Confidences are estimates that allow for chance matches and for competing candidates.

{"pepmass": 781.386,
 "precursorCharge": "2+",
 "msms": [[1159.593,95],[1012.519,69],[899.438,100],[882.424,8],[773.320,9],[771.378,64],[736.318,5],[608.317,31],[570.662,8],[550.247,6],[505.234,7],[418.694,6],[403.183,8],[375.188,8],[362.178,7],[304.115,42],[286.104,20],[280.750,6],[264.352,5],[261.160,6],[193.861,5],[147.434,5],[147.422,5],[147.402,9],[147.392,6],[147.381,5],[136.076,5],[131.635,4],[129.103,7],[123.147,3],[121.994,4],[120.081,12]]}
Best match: TSDVFIQYGTAGFR
Conf.: very likely, 90%
PTMs: none
Monoisotopic mass: 1560.7573 Da
Protein: Phosphoacetylglucosamine mutase (LOC113495499, A0A7E5VP73)
Protein positions: 20-33
Observed mass: 1560.757 Da
Order taken from the database: T1-D3, G9-R14
Ions assigned: [(899.438, "y8"), (1159.593, "y10"), (1012.519, "y9"), (771.378, "y7"), (304.115, "b3"), (608.317, "y6"), (286.104, "b3-H2O"), (120.081, "F immonium"), (375.188, "a4"), (403.183, "b4"), (550.247, "b5"), (261.160, "internal FI"), (136.076, "Y immonium")]

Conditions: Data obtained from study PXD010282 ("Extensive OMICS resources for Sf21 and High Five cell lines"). Species in the dataset: Spodoptera frugiperda and Trichoplusia ni. Experimental condition: strain: High Five; material: cells; extract: tryptic peptides, high pH reversed-phase prefractionated; method: MaxQuant Andromeda peak list, HCD FTMS. Protein digestion was performed with trypsin. The peak lists were processed by MaxQuant, which moves fragments of known charge to their 1+ m/z.